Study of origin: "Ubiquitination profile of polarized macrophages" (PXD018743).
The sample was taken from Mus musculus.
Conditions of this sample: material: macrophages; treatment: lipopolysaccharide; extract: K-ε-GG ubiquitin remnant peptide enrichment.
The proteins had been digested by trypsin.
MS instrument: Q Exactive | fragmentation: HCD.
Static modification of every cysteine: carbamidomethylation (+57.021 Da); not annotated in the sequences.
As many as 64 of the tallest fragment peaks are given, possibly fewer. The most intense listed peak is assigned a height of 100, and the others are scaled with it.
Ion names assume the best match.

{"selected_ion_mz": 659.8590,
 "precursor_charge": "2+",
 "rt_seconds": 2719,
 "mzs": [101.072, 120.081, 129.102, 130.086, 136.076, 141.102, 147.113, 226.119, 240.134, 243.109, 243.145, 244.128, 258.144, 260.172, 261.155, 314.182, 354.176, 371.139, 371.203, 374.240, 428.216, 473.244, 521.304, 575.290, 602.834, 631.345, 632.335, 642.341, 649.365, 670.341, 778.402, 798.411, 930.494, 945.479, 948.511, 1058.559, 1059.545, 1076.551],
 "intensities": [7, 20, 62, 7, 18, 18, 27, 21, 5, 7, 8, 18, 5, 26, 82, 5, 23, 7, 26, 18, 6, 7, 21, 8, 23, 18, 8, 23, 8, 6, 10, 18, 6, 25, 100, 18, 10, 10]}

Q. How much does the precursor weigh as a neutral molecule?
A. 1317.703 Da, the result of (m/z minus 1.00728) times 2.

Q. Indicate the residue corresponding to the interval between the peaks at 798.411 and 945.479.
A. It works out to 147.068, which fits phenylalanine (F) (residue mass 147.068).

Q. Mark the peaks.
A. 147.113 (y(1) +K); 261.155 (y(2) +N); 374.240 (y(3) +I); 521.304 (y(4) +F); 649.365 (y(5) +Q); 778.402 (y(6) +E); 948.511 (y(8) +GL); 371.203 (b(2) +K(gg)Q); 670.341 (b(5) +GLE); 798.411 (b(6) +Q); 945.479 (b(7) +F); 473.244 (b(7)²⁺); 1058.559 (b(8) +I); 129.102 (y(1)-H2O); 130.086 (y(1)-NH3); 243.145 (y(2)-H2O); 244.128 (y(2)-NH3); 632.335 (y(5)-NH3); 930.494 (y(8)-H2O); 1059.545 (y(9)-NH3); 354.176 (b(2)-NH3); 428.216 (QGLE internal); 101.072 (imm(Q)); 120.081 (imm(F))

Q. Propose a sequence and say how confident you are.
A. K(gg)QGLEQFINK
How sure: near certain, 99%
Runners-up: none close

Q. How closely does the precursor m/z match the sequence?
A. The calculated m/z comes out at 659.8593, for an error of -0.5 ppm.

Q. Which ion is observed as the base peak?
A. Assignment for m/z 948.511: y(8), i.e. the last 8 residues (GLEQFINK), charge 1+.

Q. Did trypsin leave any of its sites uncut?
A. Missed sites: 0.